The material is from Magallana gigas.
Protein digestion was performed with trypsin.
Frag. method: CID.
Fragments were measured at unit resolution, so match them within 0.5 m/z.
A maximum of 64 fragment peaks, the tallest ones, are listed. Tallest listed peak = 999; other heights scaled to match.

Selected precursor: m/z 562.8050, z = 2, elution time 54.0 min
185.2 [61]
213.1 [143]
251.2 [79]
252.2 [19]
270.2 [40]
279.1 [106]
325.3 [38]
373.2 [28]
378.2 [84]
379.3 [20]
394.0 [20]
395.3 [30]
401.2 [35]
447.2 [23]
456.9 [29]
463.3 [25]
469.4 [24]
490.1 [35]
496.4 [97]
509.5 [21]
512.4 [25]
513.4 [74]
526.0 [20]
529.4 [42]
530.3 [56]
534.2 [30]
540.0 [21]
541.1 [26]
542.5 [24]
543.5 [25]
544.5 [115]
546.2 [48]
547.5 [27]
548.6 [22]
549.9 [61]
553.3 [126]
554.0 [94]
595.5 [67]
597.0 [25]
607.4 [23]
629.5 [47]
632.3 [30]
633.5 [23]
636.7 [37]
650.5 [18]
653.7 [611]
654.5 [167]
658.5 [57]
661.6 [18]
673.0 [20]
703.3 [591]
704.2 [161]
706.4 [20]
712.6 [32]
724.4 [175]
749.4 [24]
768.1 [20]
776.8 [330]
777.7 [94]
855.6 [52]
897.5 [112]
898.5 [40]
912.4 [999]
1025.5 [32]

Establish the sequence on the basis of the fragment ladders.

The precursor's neutral mass is 1123.595 Da, given m/z 562.8050 and charge 2+.

Take water plus a proton (19.018) as the start and read the y series from the C-terminus:
y? 395.3: +376.3 = a stretch of undetermined residues
y? 496.4: +101.1 = T
y? 595.5: +99.1 = V
y? 724.4: +128.9 = E
y? 855.6: +131.2 = M
y? 912.4: +56.8 = G
y? 1025.5: +113.1 = L/I
Between the last y ion and the whole peptide (MH+): 99.1 = V

From the N-terminus, the b series, with one proton (1.007) as its origin:
b2 213.1: +212.1 = a gap (could be D + P, or L/I + V, in either order)
b3 270.2: +57.1 = G
b4 401.2: +131.0 = M
b5 530.3: +129.1 = E
b6 629.5: +99.2 = V

These singly charged ions give only part of the sequence: VLGMEVT(376.3 Da). Each L may be isoleucine.

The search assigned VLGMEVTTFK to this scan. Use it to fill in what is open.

- TFK: calculated 376.211, observed 376.3
Calculated mass 1123.595 Da; observed 1123.595 Da.

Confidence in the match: confident
What each peak is: y8+ 912.4; y6+ 724.4; b2+ 213.1; y4+ 496.4; precursor-H2O++ 554.0; y3-NH3+ 378.2; y5+ 595.5; a2+ 185.2; b5+ 530.3; y7+ 855.6; b6+ 629.5; b3+ 270.2; b4+ 401.2; y9+ 1025.5; y3+ 395.3; y8++ 456.9; b5-H2O+ 512.4; y3-NH3+ M+1 379.3; y6-H2O+ 706.4